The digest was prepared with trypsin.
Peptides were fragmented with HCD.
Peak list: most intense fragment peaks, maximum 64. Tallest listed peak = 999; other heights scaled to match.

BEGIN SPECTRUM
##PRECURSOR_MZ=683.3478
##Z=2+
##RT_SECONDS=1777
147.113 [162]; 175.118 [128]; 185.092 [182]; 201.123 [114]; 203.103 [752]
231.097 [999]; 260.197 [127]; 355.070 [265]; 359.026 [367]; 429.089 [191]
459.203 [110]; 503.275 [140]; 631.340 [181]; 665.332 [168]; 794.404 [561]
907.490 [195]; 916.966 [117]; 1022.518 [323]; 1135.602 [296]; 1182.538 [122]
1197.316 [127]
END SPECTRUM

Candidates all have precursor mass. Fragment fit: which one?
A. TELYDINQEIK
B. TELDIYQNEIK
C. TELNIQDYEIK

B fits best. b and y ions matched in the spectrum: 6 for A, 9 for B and 5 for C.

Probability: 99%
Assignments: 147.113 y1, 203.103 a2, 231.097 b2, 260.197 y2, 459.203 b4, 631.340 y5, 794.404 y6, 907.490 y7, 1022.518 y8, 1135.602 y9